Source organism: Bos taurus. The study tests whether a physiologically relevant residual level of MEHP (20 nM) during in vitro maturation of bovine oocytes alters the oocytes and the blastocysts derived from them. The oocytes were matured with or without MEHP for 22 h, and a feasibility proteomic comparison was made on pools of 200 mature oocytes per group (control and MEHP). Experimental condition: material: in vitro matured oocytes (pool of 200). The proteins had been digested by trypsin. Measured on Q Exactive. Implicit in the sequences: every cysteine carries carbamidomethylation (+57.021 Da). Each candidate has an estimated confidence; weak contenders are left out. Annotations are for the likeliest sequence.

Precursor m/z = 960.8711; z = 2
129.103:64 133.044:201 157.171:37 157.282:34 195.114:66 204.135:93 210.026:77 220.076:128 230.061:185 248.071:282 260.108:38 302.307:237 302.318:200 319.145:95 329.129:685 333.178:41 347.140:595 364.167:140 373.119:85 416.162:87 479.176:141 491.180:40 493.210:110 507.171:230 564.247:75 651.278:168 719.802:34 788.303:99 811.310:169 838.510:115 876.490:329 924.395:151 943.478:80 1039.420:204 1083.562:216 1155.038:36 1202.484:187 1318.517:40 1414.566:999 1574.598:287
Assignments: {"y2 +GK": 204.135, "y3 +E": 333.178, "y4 +C": 493.210, "y5 +A": 564.247, "y6 +S": 651.278, "y7 +C": 811.310, "y8 +L": 924.395, "y9 +D": 1039.420, "y10 +Y": 1202.484, "y12 +PD": 1414.566, "y13 +C": 1574.598, "b2 +CS": 248.071, "b3 +V": 347.140, "b4 +C": 507.171, "y1-H2O": 129.103, "b2-H2O": 230.061, "b3-H2O": 329.129, "a1": 133.044, "a2": 220.076, "a3": 319.145, "a4": 479.176, "internal-VC": 260.108, "internal-CPD": 373.119, "internal-PDYD": 491.180}
Putative peptide: CSVCPDYDLCSACEGK
P(correct): 0.99
Mods: only the fixed ones
Theoretical neutral mass: 1919.7158 Da
Precursor mass error: +6.2 ppm
Matched intensity: 74%
From protein: Sequestosome 1 (SQSTM1, A0A3Q1LVE4)
Protein positions: 142-157
Observed mass: 1919.728 Da
Residues the ladder does not order: C1-S2, P5-D6, G15-K16